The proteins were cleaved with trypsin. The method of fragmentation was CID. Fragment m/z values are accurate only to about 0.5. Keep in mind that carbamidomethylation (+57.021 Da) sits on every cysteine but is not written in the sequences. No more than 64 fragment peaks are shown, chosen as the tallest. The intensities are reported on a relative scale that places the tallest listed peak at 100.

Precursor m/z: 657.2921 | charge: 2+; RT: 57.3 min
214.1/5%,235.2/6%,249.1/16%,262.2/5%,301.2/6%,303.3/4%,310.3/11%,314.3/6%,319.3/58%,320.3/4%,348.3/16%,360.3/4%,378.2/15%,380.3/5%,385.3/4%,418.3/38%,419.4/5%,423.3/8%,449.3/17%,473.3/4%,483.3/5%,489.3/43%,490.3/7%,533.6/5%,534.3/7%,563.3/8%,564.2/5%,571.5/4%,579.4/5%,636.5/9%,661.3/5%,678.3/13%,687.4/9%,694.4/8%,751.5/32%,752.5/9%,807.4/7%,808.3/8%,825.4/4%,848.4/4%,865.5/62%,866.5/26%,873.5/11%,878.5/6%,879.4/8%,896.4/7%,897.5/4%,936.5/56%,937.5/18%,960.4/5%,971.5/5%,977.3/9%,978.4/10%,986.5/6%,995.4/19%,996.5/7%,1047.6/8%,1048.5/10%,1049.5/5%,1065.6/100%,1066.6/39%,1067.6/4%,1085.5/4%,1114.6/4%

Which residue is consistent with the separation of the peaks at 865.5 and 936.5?
The observed gap, 71.0, agrees with the residue mass of alanine (A), 71.0.

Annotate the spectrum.
y2 262.2 | y3 319.3 | y4 418.3 | y5 489.3 | y6 636.5 | y7 751.5 | y8 865.5 | y9 936.5 | y10 1065.6 | b2 249.1 | b3 378.2 | b4 449.3 | b5 563.3 | b6 678.3 | b7 825.4 | b8 896.4 | b9 995.4 | y3-18 301.2 | y8-17 848.4 | y10-18 1047.6 | y10-17 1048.5 | b3-18 360.3 | b6-17 661.3 | b7-18 807.4 | b7-17 808.3 | b8-18 878.5 | b8-17 879.4 | b9-17 978.4 | y4 iso1 419.4 | y5 iso1 490.3 | y7 iso1 752.5 | y8 iso1 866.5 | b8 iso1 897.5 | y9 iso1 937.5 | b9 iso1 996.5 | y10-17 iso1 1049.5 | y10 iso1 1066.6

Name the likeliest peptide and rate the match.
TM[+15.9949]EANDFAVGSR
Estimated probability: 99%
Also possible: nothing close

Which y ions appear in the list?
y2, y3, y4, y5, y6, y7, y8, y9 and y10.

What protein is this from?
Dolichyl-phosphate beta-D-mannosyltransferase (B9G79_11055, A0A1Z3N9E8, Bdellovibrio bacteriovorus), residues 107 to 118.